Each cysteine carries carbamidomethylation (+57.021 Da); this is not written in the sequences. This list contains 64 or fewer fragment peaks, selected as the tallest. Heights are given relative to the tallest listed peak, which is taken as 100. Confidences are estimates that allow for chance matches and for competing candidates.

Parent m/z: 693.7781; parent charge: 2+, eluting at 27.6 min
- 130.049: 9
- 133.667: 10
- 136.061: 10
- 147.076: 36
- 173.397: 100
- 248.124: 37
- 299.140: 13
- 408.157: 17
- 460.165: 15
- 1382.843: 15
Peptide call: TNEDADSFVCTQ [probable, 90%]
From protein: Probable cytosol aminopeptidase (pepA, A0A0D8FY16)
Interpreted peaks:
147.08 → y1
248.12 → y2
408.16 → y3
460.17 → b4
130.05 → y1-NH3

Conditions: Species sampled: Ferrimicrobium acidiphilum DSM 19497. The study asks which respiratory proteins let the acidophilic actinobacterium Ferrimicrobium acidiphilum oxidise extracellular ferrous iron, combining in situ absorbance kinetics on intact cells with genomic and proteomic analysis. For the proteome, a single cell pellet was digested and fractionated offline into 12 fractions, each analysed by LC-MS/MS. Sample details: run type: fraction series; strain: DSM 19497; material: cells; fraction: basic reverse phase fraction 12. Proteins were proteolysed with trypsin. The peptide ions were fragmented by HCD; the mass spectrometer was Orbitrap Fusion.